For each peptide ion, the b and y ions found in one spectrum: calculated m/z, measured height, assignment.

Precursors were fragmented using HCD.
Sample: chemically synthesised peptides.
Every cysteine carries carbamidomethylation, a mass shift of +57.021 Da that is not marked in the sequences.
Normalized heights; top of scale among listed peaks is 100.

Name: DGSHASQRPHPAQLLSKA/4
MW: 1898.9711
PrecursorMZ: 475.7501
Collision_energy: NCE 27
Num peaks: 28
173.056 2 b2+
218.150 10 y2+
266.179 2 y5++
305.182 15 y3+
330.208 2 y6++
358.501 5 b10+++
390.851 2 b11+++
397.147 2 b4+
414.253 45 y8++
414.531 35 b12+++
418.266 22 y4+
457.217 43 b13+++
478.272 5 y13+++
494.911 12 b14+++
501.951 8 y14+++
531.350 18 y5+
537.247 100 b10++
547.638 15 y15+++
561.617 8 b16+++
576.648 8 y16+++
585.774 5 b11++
595.655 5 y17+++
604.315 5 b17+++
621.292 25 b12++
659.409 18 y6+
685.321 32 b13++
741.863 20 b14++
798.406 5 b15++

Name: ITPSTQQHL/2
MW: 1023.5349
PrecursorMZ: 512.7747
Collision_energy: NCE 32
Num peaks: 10
215.139 24 b2+
269.161 15 y2+
397.219 7 y3+
405.709 100 y7++
447.227 1 b8++
456.233 7 y8++
626.326 20 y5+
713.358 38 y6+
810.410 65 y7+
911.458 3 y8+

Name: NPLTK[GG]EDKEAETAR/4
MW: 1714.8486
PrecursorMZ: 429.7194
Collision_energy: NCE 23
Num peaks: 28
174.106 7 y3++
175.119 6 y1+
212.103 5 b2+
246.156 15 y2+
274.145 1 y5++
325.187 6 b3+
334.690 3 b5++
347.204 50 y3+
399.211 4 b6++
414.210 1 b10+++
426.235 2 b4+
430.881 11 y10+++
457.225 4 b11+++
460.228 17 y8++
464.564 26 y11+++
476.246 13 y4+
502.258 20 y12+++
520.772 2 b8++
524.749 30 y9++
534.609 100 y13+++
547.283 10 y5+
585.293 3 b9++
620.812 5 b10++
645.818 3 y10++
676.326 5 y6+
685.333 3 b11++
696.342 7 y11++
752.884 3 y12++

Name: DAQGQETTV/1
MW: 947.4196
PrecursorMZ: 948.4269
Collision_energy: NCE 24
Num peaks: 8
315.130 17 b3+
500.210 45 b5+
577.283 11 y5+
629.253 100 b6+
634.304 22 y6+
730.300 84 b7+
762.363 32 y7+
831.348 70 b8+

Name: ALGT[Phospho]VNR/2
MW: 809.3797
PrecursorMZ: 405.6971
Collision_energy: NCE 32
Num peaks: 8
175.119 100 y1+
185.128 67 b2+
242.150 9 b3+
289.162 44 y2+
370.179 15 y6++
388.230 59 y3+
626.266 47 y5+
739.350 5 y6+

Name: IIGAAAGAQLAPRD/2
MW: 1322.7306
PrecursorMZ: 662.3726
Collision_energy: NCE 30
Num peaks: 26
134.045 3 y1+
227.175 33 b2+
284.197 27 b3+
290.146 2 y2+
355.234 12 b4+
387.199 41 y3+
426.271 9 b5+
449.741 2 y9++
458.236 27 y4+
485.259 1 y10++
497.308 6 b6+
554.330 3 b7+
571.320 12 y5+
605.831 3 y13++
625.367 3 b8+
699.378 15 y6+
753.425 3 b9+
770.416 13 y7+
827.437 66 y8+
866.509 3 b10+
898.474 52 y9+
937.547 2 b11+
969.511 44 y10+
1040.548 6 y11+
1097.570 100 y12+
1210.654 3 y13+

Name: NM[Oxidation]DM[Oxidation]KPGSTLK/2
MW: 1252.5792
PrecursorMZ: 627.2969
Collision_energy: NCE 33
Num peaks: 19
147.113 39 y1+
260.197 16 y2+
262.086 31 b2+
361.245 8 y3+
377.113 18 b3+
439.244 11 y8++
448.277 3 y4+
496.758 10 y9++
497.702 3 b9++
505.298 6 y5+
524.148 8 b4+
570.275 19 y10++
602.351 100 y6+
652.243 4 b5+
730.446 16 y7+
877.481 12 y8+
992.508 24 y9+
994.397 2 b9+
1107.481 3 b10+